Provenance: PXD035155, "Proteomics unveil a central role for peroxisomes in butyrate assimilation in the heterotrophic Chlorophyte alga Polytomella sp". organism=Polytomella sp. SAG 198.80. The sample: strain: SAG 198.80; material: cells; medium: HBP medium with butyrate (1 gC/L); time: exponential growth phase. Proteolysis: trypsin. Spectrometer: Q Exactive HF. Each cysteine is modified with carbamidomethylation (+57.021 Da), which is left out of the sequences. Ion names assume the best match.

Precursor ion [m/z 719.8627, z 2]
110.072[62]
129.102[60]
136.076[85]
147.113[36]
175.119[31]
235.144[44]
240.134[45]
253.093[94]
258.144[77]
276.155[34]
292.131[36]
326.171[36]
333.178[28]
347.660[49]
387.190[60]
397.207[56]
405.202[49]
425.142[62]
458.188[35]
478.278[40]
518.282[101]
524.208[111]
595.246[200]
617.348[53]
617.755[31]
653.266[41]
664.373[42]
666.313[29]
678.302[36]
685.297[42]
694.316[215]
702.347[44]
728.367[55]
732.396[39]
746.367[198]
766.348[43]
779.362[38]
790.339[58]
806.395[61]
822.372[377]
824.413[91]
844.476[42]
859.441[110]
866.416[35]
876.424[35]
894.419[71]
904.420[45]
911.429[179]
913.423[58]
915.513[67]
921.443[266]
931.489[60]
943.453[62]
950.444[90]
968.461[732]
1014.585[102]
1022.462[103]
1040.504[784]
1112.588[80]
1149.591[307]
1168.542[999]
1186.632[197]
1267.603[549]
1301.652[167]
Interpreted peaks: 110.07 (imm. H), 129.10 (y(1)-18), 147.11 (y(1)), 253.09 (b(2)), 258.14 (y(2)-18), 276.16 (y(2)), 347.66 (b(7)^2), 387.19 (y(3)-18), 405.20 (y(3)), 425.14 (b(4)), 518.28 (y(4)), 524.21 (b(5)), 595.25 (b(6)), 617.35 (y(5)), 694.32 (b(7)), 822.37 (b(8)), 844.48 (y(7)), 904.42 (b(9)-17), 915.51 (y(8)), 921.44 (b(9)), 1014.59 (y(9)), 1112.59 (y(10)-17), 1186.63 (y(11)), 1301.65 (y(12))
Putative peptide: HDGDVAVQVLEEK (0.99)
Mods: none
Formula: C61H99N17O23
Precursor error: +0.6 ppm
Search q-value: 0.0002
Protein: ACT domain-containing protein (PPAR00522_LOCUS12570, A0A7S0V0Y4)
Further peaks fit a co-eluting peptide: APVEAGSCSVFVGR, 2+, precursor 718.35. Ions: 175.12 (y(1)), 397.21 (b(4)), 478.28 (y(4)), 664.37 (y(6)), 824.41 (y(7)), 968.46 (y(9)), 1168.54 (y(11)), 1267.60 (y(12))